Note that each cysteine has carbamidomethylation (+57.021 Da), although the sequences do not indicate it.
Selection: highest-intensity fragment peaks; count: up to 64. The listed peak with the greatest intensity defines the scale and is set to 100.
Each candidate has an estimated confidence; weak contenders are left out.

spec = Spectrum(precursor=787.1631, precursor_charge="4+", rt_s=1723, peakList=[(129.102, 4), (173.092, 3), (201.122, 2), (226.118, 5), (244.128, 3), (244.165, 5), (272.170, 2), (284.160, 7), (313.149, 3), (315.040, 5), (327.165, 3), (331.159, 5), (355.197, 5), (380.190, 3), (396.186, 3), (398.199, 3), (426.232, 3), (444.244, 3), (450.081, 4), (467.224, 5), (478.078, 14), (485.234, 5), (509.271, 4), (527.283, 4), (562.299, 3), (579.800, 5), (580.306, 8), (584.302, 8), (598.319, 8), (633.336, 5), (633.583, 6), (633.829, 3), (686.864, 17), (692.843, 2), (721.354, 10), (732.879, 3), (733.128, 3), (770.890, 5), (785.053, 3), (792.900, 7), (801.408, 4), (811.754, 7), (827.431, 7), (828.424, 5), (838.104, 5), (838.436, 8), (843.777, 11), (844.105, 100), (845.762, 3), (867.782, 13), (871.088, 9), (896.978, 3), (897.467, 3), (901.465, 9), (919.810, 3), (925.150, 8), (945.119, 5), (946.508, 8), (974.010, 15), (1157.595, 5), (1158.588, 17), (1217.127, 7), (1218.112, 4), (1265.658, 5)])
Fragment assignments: 129.102 -> y1-H2O; 173.092 -> internal-TA; 201.122 -> b2; 226.118 -> internal-PQ; 244.128 -> internal-TAA; 284.160 -> b3-H2O; 313.149 -> internal-PQS; 331.159 -> internal-STAA; 355.197 -> b4-H2O; 426.232 -> b5-H2O; 444.244 -> b5; 527.283 -> b6-H2O; 579.800 -> y10++; 584.302 -> internal-PPSSSK; 598.319 -> y16+++; 811.754 -> y23+++; 844.105 -> y24+++; 867.782 -> y25+++; 896.978 -> y16++; 897.467 -> b10; 901.465 -> y26+++; 925.150 -> y27+++; 946.508 -> y8; 974.010 -> y18++; 1158.588 -> y10; 1217.127 -> y23++; 1265.658 -> y24++
First choice: LSTAATAPPSSSKPGPPPQSKPN[+0.9840]SSFRPPQK
Posterior probability: 85%
Lower-ranked matches: none in contention
Elemental formula: C138H221N39O45 | Explained intensity: 57% | Bonds covered: 11 of 30 | Protein match: Serine/threonine-protein kinase PAK 6 (PAK6, Q9NQU5) | Protein positions: 266-296 | Protein's organism: Homo sapiens | Observed mass: 3144.623 Da | Order not fixed by the main ion series: L1-S2, T3-A4, P9-S10, S11-K13, P14-G15, P16-K21, P22-N23, S24-K31

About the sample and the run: Material from Homo sapiens was analysed. Fragmented using HCD.